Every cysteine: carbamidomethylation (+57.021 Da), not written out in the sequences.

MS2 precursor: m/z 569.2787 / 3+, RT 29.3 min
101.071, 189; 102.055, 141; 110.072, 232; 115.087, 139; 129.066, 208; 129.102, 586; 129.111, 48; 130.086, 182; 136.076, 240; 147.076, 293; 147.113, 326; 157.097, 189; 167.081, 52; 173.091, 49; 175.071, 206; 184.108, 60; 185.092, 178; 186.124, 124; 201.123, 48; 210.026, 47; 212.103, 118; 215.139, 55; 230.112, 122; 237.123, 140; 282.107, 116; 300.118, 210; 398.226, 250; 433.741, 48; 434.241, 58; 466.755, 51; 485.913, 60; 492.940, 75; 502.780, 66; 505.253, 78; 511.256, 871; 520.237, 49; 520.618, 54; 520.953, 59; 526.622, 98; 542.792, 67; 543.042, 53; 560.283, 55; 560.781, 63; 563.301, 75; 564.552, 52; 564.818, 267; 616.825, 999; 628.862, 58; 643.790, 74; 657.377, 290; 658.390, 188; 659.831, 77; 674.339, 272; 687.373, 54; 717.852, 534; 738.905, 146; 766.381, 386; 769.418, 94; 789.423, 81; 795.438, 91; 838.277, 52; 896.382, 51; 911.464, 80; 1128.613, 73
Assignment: SSPSDPMTTSRANQVK
Probability correct: 90%
Modifications: none
Elemental formula: C68H116N22O27S
Error: +2.4 ppm
Matched intensity: 51%
Backbone bonds with an ion: 6 of 15
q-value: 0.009
Source protein: RNA-binding protein Nova-1 (NOVA1, P51513)
Protein positions: 160-175
Observed mass: 1704.814 Da
Order not fixed by the main ion series: P6-M7, T8-V15
Fragment assignments: 616.825 y11++, 511.256 y14+++, 129.102 y1-H2O, 717.852 y13++, 766.381 y14++, 147.113 y1, 147.076 a2, 674.339 y12++, 300.118 PSD internal, 175.071 b2, 101.071 Imm-Q, 130.086 y1-NH3, 282.107 PSD-H2O internal, 502.780 y9++

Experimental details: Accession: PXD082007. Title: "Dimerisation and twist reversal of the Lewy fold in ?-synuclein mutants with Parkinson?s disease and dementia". Species: Homo sapiens. The proteins had been digested by trypsin. How were the ions fragmented? By HCD.